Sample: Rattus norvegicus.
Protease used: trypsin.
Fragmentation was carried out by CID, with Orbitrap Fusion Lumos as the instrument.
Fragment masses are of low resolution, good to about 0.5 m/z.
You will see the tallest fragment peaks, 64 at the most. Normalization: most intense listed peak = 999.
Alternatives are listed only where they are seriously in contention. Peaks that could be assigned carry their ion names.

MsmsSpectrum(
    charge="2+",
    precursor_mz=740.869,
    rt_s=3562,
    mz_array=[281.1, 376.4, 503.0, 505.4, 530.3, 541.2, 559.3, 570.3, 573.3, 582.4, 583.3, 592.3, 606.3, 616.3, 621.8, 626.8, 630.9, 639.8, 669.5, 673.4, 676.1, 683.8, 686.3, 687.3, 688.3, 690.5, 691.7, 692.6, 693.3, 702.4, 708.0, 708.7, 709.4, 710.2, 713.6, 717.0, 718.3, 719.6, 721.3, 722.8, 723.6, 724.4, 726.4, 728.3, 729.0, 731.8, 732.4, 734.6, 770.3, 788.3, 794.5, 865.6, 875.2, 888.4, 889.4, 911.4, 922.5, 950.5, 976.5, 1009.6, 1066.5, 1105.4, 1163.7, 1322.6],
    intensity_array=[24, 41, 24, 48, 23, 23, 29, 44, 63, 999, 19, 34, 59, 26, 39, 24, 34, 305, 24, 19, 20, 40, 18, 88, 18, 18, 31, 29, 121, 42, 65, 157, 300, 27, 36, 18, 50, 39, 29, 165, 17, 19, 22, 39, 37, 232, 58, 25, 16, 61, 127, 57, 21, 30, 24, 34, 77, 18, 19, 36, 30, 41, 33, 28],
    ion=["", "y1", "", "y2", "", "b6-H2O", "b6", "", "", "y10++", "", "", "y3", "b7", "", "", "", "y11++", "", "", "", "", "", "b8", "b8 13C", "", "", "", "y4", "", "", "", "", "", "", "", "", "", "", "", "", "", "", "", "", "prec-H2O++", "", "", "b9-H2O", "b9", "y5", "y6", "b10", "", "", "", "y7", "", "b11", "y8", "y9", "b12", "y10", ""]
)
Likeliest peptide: TTDPGSGATSTEK[TMT6plex]
Assignment confidence: 0.99
Modified residues: a TMT 6/10/11-plex tag on K13
Molecular formula: C57[13C]4H102N15[15N]O26
Calculated mass: 1479.7256 Da
Cleavages seen: 11 of 12
Precursor neutral mass: 1479.723 Da
Order taken from the database: none